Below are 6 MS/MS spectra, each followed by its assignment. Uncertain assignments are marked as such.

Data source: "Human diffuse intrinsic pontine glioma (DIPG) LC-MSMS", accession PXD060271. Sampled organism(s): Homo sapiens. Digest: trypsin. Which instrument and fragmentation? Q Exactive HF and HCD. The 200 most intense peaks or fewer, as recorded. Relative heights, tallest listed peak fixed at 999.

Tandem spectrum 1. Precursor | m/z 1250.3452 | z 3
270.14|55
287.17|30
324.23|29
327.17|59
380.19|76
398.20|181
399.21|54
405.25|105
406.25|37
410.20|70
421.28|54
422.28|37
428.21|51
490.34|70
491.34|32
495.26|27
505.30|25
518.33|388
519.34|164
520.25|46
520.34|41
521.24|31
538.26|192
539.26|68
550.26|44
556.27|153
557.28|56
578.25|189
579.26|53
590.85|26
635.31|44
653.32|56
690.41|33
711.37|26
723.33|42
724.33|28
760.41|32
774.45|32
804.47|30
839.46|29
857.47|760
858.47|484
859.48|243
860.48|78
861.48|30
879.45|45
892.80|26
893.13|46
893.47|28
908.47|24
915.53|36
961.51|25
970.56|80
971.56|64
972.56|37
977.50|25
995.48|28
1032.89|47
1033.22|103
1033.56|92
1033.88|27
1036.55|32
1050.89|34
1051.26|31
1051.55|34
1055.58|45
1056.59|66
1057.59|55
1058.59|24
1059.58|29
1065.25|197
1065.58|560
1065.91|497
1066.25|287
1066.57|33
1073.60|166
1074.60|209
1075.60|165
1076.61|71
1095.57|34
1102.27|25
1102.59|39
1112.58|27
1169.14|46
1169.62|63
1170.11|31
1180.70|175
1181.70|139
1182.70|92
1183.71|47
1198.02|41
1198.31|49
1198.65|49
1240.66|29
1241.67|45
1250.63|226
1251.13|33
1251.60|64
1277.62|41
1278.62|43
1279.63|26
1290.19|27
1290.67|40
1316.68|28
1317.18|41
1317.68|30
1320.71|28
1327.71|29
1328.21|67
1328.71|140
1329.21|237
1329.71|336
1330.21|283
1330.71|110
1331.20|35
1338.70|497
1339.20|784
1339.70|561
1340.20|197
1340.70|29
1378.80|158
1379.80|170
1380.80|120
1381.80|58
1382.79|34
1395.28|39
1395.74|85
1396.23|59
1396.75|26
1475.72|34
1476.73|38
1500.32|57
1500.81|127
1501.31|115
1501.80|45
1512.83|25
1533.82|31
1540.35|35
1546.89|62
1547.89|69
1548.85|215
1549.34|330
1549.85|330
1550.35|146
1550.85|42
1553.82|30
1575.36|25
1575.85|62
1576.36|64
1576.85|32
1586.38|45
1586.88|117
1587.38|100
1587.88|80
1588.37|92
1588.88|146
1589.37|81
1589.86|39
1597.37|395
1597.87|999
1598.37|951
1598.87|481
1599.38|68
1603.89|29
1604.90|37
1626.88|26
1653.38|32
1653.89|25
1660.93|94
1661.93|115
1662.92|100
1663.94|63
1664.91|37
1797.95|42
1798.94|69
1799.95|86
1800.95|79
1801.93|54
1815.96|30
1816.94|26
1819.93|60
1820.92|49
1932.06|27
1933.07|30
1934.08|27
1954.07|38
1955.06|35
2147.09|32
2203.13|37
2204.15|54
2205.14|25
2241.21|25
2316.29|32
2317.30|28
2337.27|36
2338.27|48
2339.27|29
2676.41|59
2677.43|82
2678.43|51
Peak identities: 505.30 y5 | 760.41 y8 | 857.47 y9 | 970.56 y10 | 1180.70 y12 | 590.85 y12++ | 1378.80 y14 | 1546.89 y16 | 1603.89 y17 | 1660.93 y18 | 1932.06 y21 | 1290.19 y28++ | 2676.41 y29 | 1338.70 y29++ | 1500.32 y32++ | 1548.85 y33++ | 1597.37 y34++ | 327.17 b4 | 428.21 b5 | 556.27 b6 | 653.32 b7 | 1073.60 b11 | 2203.13 b24 | 839.46 y9-H2O | 1586.88 y17-NH3 | 1540.35 y33-NH3++ | 410.20 b5-H2O | 538.26 b6-H2O | 635.31 b7-H2O | 1055.58 b11-H2O | 1056.59 b11-NH3 | 270.14 int. PAT | 324.23 int. PLL | 398.20 int. PATQ | 405.25 int. PPPL | 421.28 int. PPLL | 518.33 int. PPPLL | 399.21 int. PATQ iso1 | 406.25 int. PPPL iso1 | 519.34 int. PPPLL iso1 | 520.34 int. PPPLL iso2 | 539.26 b6-H2O iso1 | 557.28 b6 iso1 | 858.47 y9 iso1 | 859.48 y9 iso2 | 860.48 y9 iso3 | 971.56 y10 iso1 | 972.56 y10 iso2 | 1057.59 b11-NH3 iso1 | 1058.59 b11-NH3 iso2 | 1074.60 b11 iso1 | 1075.60 b11 iso2 | 1076.61 b11 iso3 | 1181.70 y12 iso1 | 1182.70 y12 iso2 | 1183.71 y12 iso3 | 1339.20 y29++ iso1 | 1339.70 y29++ iso2 | 1340.20 y29++ iso3 | 1379.80 y14 iso1 | 1380.80 y14 iso2 | 1381.80 y14 iso3 | 1500.81 y32++ iso1 | 1501.31 y32++ iso2 | 1547.89 y16 iso1 | 1549.34 y33++ iso1 | 1549.85 y33++ iso2 | 1550.35 y33++ iso3 | 1587.88 y17-NH3 iso1 | 1588.88 y17-NH3 iso2 | 1597.87 y34++ iso1 | 1598.37 y34++ iso2 | 1598.87 y34++ iso3 | 1604.90 y17 iso1 | 1661.93 y18 iso1 | 1662.92 y18 iso2 | 1663.94 y18 iso3 | 1933.07 y21 iso1 | 1934.08 y21 iso2 | 2677.43 y29 iso1 | 2678.43 y29 iso2
Interpretation: ASPATQPPPLLPPSATGPDATVGGPAPTPLLPPSATASVK + a sodium ion in place of a proton (+21.982 Da) (site open)
Chance of being right: 0.40

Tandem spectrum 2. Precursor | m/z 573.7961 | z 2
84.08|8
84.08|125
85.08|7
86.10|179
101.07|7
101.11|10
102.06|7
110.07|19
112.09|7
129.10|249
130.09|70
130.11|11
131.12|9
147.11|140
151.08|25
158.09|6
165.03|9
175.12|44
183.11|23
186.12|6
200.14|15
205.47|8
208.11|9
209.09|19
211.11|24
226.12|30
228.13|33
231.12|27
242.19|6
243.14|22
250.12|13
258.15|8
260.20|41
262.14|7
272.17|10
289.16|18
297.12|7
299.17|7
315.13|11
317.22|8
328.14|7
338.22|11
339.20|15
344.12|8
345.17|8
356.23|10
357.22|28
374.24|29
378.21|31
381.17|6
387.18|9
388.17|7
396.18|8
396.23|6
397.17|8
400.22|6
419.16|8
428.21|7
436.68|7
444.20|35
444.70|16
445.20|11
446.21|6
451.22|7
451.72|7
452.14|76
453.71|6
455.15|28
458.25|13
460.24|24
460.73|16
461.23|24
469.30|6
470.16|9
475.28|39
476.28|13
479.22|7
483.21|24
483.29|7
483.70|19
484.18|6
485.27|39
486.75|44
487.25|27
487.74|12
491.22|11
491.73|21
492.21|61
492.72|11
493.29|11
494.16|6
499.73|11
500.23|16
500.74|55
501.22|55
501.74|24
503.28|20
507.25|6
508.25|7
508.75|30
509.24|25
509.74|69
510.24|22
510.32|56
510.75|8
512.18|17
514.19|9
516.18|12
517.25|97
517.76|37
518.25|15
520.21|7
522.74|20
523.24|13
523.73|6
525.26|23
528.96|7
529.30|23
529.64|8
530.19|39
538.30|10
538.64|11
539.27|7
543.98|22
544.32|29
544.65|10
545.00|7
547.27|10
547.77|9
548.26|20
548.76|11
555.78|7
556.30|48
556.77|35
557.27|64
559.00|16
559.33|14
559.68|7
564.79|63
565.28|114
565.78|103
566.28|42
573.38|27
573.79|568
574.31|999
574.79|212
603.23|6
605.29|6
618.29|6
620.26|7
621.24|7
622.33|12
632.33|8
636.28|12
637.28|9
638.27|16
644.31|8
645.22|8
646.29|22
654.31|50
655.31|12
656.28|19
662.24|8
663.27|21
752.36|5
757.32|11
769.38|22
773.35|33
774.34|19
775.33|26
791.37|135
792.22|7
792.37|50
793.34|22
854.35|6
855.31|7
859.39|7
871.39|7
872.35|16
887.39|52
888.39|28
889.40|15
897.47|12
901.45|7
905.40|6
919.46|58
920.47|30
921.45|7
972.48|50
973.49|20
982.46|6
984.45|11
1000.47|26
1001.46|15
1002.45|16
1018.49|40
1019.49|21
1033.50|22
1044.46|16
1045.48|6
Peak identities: 147.11 y1 | 260.20 y2 | 374.24 y3 | 525.26 y4 | 654.31 y5 | 791.37 y6 | 396.18 y6++ | 919.46 y7 | 460.24 y7++ | 1033.50 y8 | 517.25 y8++ | 228.13 b2 | 356.23 b3 | 493.29 b4 | 622.33 b5 | 773.35 b6 | 387.18 b6++ | 887.39 b7 | 444.20 b7++ | 1000.47 b8 | 500.74 b8++ | 129.10 y1-H2O | 130.09 y1-NH3 | 242.19 y2-H2O | 357.22 y3-NH3 | 507.25 y4-H2O | 774.34 y6-NH3 | 901.45 y7-H2O | 451.22 y7-H2O++ | 508.25 y8-H2O++ | 508.75 y8-NH3++ | 211.11 b2-NH3 | 338.22 b3-H2O | 339.20 b3-NH3 | 475.28 b4-H2O | 605.29 b5-NH3 | 982.46 b8-H2O | 200.14 a2 | 972.48 a8 | 564.79 precursor-H2O++ | 565.28 precursor-NH3++ | 573.79 precursor++ | 243.14 int. NK | 509.24 int. NKHE | 84.08 Imm-K-NH3 | 86.10 Imm-L/I | 101.11 Imm-K | 102.06 Imm-E | 110.07 Imm-H | 85.08 Imm-K-NH3 iso1 | 130.11 y1-H2O iso1 | 444.70 b7++ iso1 | 451.72 y7-H2O++ iso1 | 476.28 b4-H2O iso1 | 517.76 y8++ iso1 | 518.25 y8++ iso2 | 565.78 precursor-NH3++ iso1 | 655.31 y5 iso1 | 792.37 y6 iso1 | 888.39 b7 iso1 | 889.40 b7 iso2 | 920.47 y7 iso1 | 973.49 a8 iso1
Interpretation: LNKHEENLK plus a sodium ion in place of a proton (+21.982 Da), site not determined
Chance of being right: 0.90

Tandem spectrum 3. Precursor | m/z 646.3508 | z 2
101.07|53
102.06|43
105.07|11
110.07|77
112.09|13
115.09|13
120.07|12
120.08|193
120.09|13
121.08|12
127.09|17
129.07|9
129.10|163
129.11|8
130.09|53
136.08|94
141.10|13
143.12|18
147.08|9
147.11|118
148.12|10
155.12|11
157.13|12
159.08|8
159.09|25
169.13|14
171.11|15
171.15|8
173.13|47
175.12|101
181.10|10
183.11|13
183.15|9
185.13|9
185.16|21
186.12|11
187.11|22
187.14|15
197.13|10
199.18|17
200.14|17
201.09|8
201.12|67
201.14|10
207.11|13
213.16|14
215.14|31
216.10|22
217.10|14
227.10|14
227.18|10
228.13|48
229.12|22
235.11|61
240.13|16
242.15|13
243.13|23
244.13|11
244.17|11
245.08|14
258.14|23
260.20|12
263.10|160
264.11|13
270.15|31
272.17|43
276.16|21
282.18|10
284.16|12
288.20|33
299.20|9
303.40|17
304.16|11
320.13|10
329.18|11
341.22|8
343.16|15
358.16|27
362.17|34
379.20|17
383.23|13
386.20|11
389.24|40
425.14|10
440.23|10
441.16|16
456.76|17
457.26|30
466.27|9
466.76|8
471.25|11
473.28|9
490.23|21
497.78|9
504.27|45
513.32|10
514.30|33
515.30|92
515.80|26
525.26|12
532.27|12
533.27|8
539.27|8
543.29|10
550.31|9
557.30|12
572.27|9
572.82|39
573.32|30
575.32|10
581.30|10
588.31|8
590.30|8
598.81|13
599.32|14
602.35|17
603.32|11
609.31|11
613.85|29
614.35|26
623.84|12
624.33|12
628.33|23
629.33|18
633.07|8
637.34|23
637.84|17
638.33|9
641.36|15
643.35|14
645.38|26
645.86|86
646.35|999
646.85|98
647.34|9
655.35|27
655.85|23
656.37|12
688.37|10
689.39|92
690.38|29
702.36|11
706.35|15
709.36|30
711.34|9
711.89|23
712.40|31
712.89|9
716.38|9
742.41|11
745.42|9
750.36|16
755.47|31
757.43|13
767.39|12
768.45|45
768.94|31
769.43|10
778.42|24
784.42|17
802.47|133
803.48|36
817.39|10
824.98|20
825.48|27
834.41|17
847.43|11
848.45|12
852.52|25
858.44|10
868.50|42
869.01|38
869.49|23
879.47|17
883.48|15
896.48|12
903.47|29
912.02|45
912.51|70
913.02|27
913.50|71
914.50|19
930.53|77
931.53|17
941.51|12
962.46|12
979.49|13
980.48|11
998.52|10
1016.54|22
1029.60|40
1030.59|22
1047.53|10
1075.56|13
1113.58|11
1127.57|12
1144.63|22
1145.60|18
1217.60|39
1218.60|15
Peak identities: 147.11 y1 | 276.16 y2 | 389.24 y3 | 504.27 y4 | 689.39 y5 | 802.47 y6 | 930.53 y7 | 1029.60 y8 | 515.30 y8++ | 1144.63 y9 | 572.82 y9++ | 263.10 b2 | 362.17 b3 | 490.23 b4 | 603.32 b5 | 903.47 b7 | 1016.54 b8 | 1145.60 b9 | 129.10 y1-H2O | 130.09 y1-NH3 | 258.14 y2-H2O | 912.51 y7-H2O | 913.50 y7-NH3 | 456.76 y7-H2O++ | 457.26 y7-NH3++ | 998.52 b8-H2O | 1127.57 b9-H2O | 235.11 a2 | 575.32 a5 | 637.34 precursor-H2O++ | 646.35 precursor++ | 200.14 int. VQ-CO | 201.12 int. DL-CO | 215.14 int. LE-CO | 228.13 int. VQ | 229.12 int. DL | 242.15 int. QL | 243.13 int. LE | 341.22 int. VQL | 343.16 int. DVQ | 358.16 int. DLE | 101.07 Imm-Q | 102.06 Imm-E | 120.08 Imm-F | 121.08 Imm-F iso1 | 148.12 y1 iso1 | 264.11 b2 iso1 | 515.80 y8++ iso1 | 573.32 y9++ iso1 | 637.84 precursor-H2O++ iso1 | 646.85 precursor++ iso1 | 803.48 y6 iso1 | 914.50 y7-NH3 iso1 | 931.53 y7 iso1
Interpretation: FDVQLK(+57.02)DLEK
Chance of being right: 0.70

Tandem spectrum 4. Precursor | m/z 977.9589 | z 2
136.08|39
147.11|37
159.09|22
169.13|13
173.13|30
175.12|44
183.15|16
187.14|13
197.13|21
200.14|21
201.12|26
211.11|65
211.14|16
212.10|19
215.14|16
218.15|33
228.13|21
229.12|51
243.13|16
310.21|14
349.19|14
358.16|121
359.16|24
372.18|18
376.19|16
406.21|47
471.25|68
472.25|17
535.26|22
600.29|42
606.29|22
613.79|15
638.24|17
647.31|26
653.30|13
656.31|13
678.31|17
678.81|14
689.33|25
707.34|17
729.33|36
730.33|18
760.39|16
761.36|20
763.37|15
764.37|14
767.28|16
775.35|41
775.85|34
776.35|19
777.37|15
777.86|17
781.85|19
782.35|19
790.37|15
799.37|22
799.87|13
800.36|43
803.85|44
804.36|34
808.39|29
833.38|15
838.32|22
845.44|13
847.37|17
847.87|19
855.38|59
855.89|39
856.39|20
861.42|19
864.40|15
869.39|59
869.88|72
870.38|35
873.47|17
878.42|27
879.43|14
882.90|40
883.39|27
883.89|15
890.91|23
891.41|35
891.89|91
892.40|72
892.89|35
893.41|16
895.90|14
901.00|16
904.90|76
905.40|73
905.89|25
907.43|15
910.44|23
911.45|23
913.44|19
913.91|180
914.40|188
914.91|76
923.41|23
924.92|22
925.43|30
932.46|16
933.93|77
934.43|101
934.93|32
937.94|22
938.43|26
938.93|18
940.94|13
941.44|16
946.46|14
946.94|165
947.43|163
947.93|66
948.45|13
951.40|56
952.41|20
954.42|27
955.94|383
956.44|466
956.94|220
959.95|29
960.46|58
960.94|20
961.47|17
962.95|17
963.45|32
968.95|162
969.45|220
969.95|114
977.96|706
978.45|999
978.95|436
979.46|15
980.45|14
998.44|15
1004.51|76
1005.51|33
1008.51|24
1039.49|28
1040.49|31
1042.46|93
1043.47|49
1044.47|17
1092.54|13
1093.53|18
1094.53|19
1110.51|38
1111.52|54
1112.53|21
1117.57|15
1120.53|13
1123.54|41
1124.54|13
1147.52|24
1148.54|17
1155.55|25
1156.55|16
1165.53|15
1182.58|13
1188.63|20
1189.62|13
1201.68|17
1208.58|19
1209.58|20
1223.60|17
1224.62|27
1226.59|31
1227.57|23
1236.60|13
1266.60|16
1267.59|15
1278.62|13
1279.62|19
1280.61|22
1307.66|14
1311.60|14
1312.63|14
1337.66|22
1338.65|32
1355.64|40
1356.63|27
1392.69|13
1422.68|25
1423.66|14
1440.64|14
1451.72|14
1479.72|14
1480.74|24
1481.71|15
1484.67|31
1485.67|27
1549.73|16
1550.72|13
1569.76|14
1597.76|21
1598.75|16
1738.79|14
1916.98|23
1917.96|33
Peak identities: 147.11 y1 | 218.15 y2 | 349.19 y3 | 406.21 y4 | 535.26 y5 | 606.29 y6 | 707.34 y7 | 808.39 y8 | 1004.51 y10 | 1188.63 y12 | 638.24 b5 | 767.28 b6 | 838.32 b7 | 200.14 y2-H2O | 201.12 y2-NH3 | 689.33 y7-H2O | 790.37 y8-H2O | 1451.72 b14-H3PO4 | 968.95 precursor-H2O++ | 969.45 precursor-NH3++ | 977.96 precursor++ | 969.95 precursor-NH3++ iso1 | 978.45 precursor++ iso1 | 978.95 precursor++ iso2 | 979.46 precursor++ iso3 | 1005.51 y10 iso1
Interpretation: S(+79.97)VELEEALPVTTAEGMAK
Chance of being right: 0.90

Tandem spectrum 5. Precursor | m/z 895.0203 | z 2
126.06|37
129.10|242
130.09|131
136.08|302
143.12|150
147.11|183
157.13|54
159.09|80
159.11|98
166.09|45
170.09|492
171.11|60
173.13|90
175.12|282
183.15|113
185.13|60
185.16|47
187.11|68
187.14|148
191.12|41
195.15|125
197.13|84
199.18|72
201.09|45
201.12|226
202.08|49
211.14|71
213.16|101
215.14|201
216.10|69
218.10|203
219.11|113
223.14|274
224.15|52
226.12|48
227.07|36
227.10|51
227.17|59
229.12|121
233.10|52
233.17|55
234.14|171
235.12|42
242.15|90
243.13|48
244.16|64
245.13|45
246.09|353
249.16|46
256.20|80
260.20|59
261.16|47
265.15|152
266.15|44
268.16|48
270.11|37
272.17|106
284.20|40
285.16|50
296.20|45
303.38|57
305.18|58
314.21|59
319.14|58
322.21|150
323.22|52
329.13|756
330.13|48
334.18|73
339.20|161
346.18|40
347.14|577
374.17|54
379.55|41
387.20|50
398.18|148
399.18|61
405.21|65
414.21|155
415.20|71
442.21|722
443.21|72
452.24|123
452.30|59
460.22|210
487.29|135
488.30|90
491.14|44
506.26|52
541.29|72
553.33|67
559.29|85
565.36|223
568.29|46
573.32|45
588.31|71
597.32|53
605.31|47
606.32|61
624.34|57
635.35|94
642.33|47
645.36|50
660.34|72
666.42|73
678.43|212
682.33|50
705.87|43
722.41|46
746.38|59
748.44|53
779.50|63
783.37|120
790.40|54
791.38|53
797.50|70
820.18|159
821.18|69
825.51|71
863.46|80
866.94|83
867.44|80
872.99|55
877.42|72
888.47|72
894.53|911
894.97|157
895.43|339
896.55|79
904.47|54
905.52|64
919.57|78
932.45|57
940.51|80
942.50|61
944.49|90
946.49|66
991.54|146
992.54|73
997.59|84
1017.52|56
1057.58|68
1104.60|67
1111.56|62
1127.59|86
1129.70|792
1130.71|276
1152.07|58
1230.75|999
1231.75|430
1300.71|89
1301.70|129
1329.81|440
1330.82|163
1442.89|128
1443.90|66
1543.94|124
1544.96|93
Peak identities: 147.11 y1 | 234.14 y2 | 305.18 y3 | 452.24 y4 | 919.57 y8 | 1129.70 y10 | 565.36 y10++ | 1230.75 y11 | 1329.81 y12 | 1442.89 y13 | 1543.94 y14 | 246.09 b2 | 347.14 b3 | 460.22 b4 | 559.29 b5 | 660.34 b6 | 129.10 y1-H2O | 130.09 y1-NH3 | 329.13 b3-H2O | 442.21 b4-H2O | 541.29 b5-H2O | 642.33 b6-H2O | 218.10 a2 | 319.14 a3 | 173.13 int. VT-CO | 183.15 int. PL-CO | 185.16 int. LV-CO | 187.14 int. TL-CO | 191.12 int. FA-CO | 197.13 int. TL-H2O | 199.18 int. LL-CO | 201.12 int. VT | 211.14 int. PL | 213.16 int. LV | 215.14 int. TL | 219.11 int. FA | 227.17 int. LL | 233.10 int. MT | 233.17 int. LF-CO | 242.15 int. LQ | 261.16 int. LF | 296.20 int. TLV-H2O | 314.21 int. TLV | 339.20 int. PLQ | 330.13 b3-H2O iso1 | 1231.75 y11 iso1 | 1330.82 y12 iso1 | 1443.90 y13 iso1
Interpretation: (+57.02)-GMTLVTPLQLLLFASK
Chance of being right: 0.65
Competing matches: GM(+57.02)TLVTPLQLLLFASK (confidence 0.05)

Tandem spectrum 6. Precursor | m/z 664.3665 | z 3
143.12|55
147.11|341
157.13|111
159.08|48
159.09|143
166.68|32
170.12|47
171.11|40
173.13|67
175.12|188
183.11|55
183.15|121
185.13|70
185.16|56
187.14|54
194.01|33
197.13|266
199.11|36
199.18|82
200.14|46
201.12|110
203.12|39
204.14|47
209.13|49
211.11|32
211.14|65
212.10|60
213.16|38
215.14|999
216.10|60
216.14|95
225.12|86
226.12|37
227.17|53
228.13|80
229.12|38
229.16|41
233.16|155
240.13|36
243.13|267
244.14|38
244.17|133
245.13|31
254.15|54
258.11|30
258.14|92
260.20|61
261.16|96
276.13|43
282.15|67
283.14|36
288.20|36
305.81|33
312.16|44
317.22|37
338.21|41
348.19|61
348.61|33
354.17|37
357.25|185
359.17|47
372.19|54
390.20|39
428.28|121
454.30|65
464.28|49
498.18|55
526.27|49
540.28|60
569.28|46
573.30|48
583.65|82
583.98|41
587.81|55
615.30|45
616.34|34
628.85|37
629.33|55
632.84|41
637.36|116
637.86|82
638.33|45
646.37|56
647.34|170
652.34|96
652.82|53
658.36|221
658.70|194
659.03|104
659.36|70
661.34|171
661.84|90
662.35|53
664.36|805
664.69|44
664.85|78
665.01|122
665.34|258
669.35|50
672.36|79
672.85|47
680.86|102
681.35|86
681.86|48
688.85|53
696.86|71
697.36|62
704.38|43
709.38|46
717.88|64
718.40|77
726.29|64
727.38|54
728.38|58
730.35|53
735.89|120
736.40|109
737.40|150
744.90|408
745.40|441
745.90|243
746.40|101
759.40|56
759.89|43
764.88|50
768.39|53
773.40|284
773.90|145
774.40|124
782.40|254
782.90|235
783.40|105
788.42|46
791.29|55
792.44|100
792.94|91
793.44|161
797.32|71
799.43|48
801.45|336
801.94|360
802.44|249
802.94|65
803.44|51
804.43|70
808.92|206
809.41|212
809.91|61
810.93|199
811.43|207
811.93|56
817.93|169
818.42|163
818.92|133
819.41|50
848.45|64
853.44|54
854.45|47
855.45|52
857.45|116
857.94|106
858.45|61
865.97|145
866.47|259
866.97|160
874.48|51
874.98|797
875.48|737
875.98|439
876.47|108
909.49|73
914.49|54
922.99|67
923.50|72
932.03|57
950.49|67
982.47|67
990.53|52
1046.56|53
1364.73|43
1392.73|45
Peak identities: 147.11 y1 | 260.20 y2 | 357.25 y3 | 428.28 y4 | 950.49 y8 | 637.36 y11++ | 744.90 y13++ | 801.45 y14++ | 874.98 y15++ | 243.13 b2 | 390.20 b3 | 819.41 y7-H2O | 1046.56 y9-NH3 | 628.85 y11-NH3++ | 735.89 y13-H2O++ | 792.44 y14-H2O++ | 865.97 y15-H2O++ | 866.47 y15-NH3++ | 225.12 b2-H2O | 372.19 b3-H2O | 215.14 a2 | 658.36 precursor-H2O+++ | 348.19 int. FLS | 216.14 a2 iso1 | 244.14 b2 iso1 | 637.86 y11++ iso1 | 658.70 precursor-H2O+++ iso1 | 659.03 precursor-H2O+++ iso2 | 659.36 precursor-H2O+++ iso3 | 736.40 y13-H2O++ iso1 | 745.40 y13++ iso1 | 745.90 y13++ iso2 | 746.40 y13++ iso3 | 792.94 y14-H2O++ iso1 | 793.44 y14-H2O++ iso2 | 801.94 y14++ iso1 | 802.44 y14++ iso2 | 802.94 y14++ iso3 | 866.97 y15-NH3++ iso1 | 875.48 y15++ iso1 | 875.98 y15++ iso2 | 876.47 y15++ iso3
Interpretation: EIFLSQPILLELEAPLK with a potassium ion in place of a proton (+37.956 Da); the site is not settled
Chance of being right: 0.90